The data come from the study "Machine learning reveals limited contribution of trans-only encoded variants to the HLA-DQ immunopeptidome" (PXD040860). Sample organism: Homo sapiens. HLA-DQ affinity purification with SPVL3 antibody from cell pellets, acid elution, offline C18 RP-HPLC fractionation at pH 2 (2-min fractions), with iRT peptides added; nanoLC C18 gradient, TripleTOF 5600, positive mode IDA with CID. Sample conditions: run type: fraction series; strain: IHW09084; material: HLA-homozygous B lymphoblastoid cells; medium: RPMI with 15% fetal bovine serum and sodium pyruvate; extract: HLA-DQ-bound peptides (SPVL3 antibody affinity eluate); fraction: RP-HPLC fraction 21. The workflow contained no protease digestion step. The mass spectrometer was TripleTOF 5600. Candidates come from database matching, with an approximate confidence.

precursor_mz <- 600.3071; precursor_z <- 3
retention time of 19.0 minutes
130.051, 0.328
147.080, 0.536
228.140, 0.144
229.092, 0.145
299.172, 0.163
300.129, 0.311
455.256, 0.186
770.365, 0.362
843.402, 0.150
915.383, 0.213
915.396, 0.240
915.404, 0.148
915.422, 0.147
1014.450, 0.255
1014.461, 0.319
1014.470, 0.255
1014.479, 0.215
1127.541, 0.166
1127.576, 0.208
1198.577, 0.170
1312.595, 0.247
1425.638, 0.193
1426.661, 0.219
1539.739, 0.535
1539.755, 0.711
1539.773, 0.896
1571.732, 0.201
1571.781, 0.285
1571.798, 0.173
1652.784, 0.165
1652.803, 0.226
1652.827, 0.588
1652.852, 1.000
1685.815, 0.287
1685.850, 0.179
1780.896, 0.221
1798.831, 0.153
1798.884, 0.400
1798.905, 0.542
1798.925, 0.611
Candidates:
#1 INNAIVHYRDDLDLQ - very likely
Modifications: none; Calculated mass: 1797.9010 Da; Precursor mass error: -0.8 ppm; Intensity explained: 26%; Backbone bonds with an ion: 4 of 14; Protein match: Tetraspanin-33 (TSPAN33, Q86UF1); Position in protein: 130-144; Order taken from the database: N3-D13
Annotation:
130.051, 0.328 y1-NH3
147.080, 0.536 none
228.140, 0.144 none
229.092, 0.145 none
299.172, 0.163 none
300.129, 0.311 none
455.256, 0.186 none
770.365, 0.362 b13++
843.402, 0.150 y14++
915.383, 0.213 none
915.396, 0.240 none
915.404, 0.148 none
915.422, 0.147 none
1014.450, 0.255 none
1014.461, 0.319 none
1014.470, 0.255 none
1014.479, 0.215 none
1127.541, 0.166 none
1127.576, 0.208 none
1198.577, 0.170 none
1312.595, 0.247 none
1425.638, 0.193 none
1426.661, 0.219 none
1539.739, 0.535 none
1539.755, 0.711 b13
1539.773, 0.896 none
1571.732, 0.201 none
1571.781, 0.285 y13
1571.798, 0.173 none
1652.784, 0.165 none
1652.803, 0.226 none
1652.827, 0.588 b14
1652.852, 1.000 none
1685.815, 0.287 y14
1685.850, 0.179 none
1780.896, 0.221 none
1798.831, 0.153 none
1798.884, 0.400 none
1798.905, 0.542 prec
1798.925, 0.611 none